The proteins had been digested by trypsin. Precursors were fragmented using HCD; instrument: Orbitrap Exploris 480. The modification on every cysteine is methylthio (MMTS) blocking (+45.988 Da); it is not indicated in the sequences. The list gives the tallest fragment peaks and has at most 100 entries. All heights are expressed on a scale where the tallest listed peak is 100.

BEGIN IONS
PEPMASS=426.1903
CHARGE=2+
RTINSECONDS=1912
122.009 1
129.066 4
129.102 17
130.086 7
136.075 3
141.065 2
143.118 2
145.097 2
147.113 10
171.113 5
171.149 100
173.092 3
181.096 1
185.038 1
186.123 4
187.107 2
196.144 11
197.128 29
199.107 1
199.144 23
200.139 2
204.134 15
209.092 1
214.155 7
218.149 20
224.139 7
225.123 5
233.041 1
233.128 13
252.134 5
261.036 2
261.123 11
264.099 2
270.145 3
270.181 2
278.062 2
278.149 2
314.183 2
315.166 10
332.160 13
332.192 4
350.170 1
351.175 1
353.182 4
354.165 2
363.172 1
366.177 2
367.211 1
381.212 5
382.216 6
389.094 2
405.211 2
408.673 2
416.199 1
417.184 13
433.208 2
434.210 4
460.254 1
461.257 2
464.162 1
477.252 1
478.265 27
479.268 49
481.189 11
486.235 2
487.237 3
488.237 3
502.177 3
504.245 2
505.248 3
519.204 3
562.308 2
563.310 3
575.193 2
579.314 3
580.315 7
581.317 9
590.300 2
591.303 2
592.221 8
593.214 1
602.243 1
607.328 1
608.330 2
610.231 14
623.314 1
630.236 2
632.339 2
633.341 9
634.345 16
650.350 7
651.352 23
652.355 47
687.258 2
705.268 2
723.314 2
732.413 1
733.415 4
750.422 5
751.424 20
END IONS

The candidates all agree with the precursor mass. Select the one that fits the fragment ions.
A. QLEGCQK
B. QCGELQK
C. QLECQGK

Answer: C (QLECQGK). Matching b and y ions: 5 for A, 4 for B and 7 for C.

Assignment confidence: almost certain
Peak identities: 129.102 is y1-18, 130.086 is y1-17, 147.113 is y1, 186.123 is y2-18, 187.107 is y2-17, 204.134 is y2, 214.155 is a2, 224.139 is b2-18, 225.123 is b2-17, 314.183 is y3-18, 315.166 is y3-17, 332.192 is y3, 353.182 is b3-18, 354.165 is b3-17, 417.184 is precursor-18^2+, 464.162 is y4-17, 481.189 is y4, 502.177 is b4-18, 592.221 is y5-18, 610.231 is y5, 630.236 is b5-18, 687.258 is b6-18, 705.268 is b6, 723.314 is y6
Probable co-eluting peptide: VVATPYAK (2+, m/z 424.75): 199.144 is b2, 218.149 is y2, 270.181 is b3, 381.212 is y3, 478.265 is y4, 579.314 is y5, 650.350 is y6